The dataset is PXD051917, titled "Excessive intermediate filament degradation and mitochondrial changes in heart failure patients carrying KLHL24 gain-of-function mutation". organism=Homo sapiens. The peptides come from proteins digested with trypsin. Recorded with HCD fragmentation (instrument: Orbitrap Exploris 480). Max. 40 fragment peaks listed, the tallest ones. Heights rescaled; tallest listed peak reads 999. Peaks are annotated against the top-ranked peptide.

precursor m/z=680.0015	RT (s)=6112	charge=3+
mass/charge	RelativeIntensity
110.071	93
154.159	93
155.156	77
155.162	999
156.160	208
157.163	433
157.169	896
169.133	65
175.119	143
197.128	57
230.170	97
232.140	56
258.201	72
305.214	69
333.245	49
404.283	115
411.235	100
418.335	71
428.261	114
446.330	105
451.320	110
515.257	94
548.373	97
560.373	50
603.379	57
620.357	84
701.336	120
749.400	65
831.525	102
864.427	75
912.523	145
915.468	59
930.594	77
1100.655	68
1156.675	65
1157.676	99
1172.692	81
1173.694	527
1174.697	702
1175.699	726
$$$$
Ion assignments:
175.119	y1
232.140	y2
515.257	y5
701.336	y6
915.468	y8
620.357	b3
749.400	b4
864.427	b5
305.214	whole tag
Matches:
  [TMTpro]-DSLEDC[Carbamidomethyl]VTIWGPEGR (confidence 0.90)
Calculated monoisotopic mass: 2036.9798 Da
Mass error: +1.4 ppm
Bonds covered: 8 of 14
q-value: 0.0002
Measured neutral mass: 2036.983 Da
Residues the ladder does not order: D1-L3, C6-V7, T8-I9, G11-E13